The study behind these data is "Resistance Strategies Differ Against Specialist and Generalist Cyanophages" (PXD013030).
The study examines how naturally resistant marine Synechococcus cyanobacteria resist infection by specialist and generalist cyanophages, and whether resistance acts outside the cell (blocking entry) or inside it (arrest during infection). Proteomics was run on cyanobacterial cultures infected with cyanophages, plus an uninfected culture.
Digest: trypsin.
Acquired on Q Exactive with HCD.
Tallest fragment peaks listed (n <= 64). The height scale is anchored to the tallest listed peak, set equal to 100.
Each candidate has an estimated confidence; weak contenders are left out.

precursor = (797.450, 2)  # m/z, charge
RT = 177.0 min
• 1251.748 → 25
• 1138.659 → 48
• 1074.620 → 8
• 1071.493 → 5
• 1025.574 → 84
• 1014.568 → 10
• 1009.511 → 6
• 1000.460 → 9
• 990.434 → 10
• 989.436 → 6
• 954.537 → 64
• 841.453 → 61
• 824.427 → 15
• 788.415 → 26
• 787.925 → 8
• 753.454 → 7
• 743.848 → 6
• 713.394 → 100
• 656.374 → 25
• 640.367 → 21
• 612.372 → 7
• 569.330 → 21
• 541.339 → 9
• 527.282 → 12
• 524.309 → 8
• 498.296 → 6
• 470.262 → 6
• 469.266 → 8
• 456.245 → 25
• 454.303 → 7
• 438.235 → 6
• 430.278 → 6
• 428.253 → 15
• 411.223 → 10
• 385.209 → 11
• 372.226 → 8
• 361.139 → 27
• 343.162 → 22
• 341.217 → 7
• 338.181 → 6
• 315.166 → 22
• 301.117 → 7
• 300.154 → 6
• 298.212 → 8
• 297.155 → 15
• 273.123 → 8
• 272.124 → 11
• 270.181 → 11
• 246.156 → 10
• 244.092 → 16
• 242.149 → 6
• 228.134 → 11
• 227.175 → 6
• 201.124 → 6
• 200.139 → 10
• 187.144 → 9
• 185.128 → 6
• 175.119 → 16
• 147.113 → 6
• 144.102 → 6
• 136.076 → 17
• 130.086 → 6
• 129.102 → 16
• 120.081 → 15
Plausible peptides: {"GDGILLALQGPEALAR": "almost certain, 99%"}
Elemental formula: C70H120N20O22 | Bond coverage: 10 of 15 | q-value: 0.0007 | Order not shown by the fragments: G1-I4, P11-E12, A13-L14
Annotation: y1 at 175.119; int(LA) at 185.128; int(IL) at 227.175; int(LQ) at 242.149; y2 at 246.156; int(LLA) at 298.212; a4 at 315.166; b4 at 343.162; int(EALA) at 385.209; int(PEAL) at 411.223; a5 at 428.253; y4 at 430.278; b5-H2O at 438.235; b5 at 456.245; a6 at 541.339; b6 at 569.330; a7 at 612.372; b7 at 640.367; y6 at 656.374; y7 at 713.394; b8 at 753.454; y8-NH3 at 824.427; y8 at 841.453; y9 at 954.537; y10 at 1025.574; y11 at 1138.659; y12 at 1251.748